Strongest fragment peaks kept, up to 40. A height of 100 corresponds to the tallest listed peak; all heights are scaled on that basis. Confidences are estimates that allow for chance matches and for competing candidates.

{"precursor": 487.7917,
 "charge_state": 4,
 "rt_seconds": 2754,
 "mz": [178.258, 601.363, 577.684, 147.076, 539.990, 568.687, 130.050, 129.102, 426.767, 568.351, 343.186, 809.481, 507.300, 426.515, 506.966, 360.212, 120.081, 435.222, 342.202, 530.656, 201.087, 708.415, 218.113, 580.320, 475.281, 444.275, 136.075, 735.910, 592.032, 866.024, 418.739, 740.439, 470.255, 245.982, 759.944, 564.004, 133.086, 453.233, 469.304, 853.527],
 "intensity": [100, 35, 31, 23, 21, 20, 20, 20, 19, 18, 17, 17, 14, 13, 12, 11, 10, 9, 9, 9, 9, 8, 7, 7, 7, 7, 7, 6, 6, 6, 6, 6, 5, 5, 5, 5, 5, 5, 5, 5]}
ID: (-17.03)-QQRAIKQIIKGRDVIAQ [0.99]
Theoretical neutral mass: 1947.1378 Da
Precursor mass error: -0.0 ppm
Cleavages seen: 8 of 16
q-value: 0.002
Species: Homo sapiens
Observed mass: 1947.138 Da
Peak assignments: 147.076 y1; 218.113 y2; 580.320 b5; 708.415 b6; 418.739 b7++; 475.281 b8++; 759.944 b13++; 506.966 b13+++; 809.481 b14++; 539.990 b14+++; 866.024 b15++; 577.684 b15+++; 601.363 b16+++; 130.050 y1-NH3; 201.087 y2-NH3; 507.300 b13+++ 13C

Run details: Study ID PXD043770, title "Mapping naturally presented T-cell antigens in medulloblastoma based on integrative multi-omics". Material from Homo sapiens was analysed. The sample: material: brain tumor tissue; clinical group: medulloblastoma; extract: HLA class II immunoprecipitation (Tü39 and L243). The analysis was done without digesting the sample with a protease. Instrument = Orbitrap Fusion Lumos; fragmentation = HCD.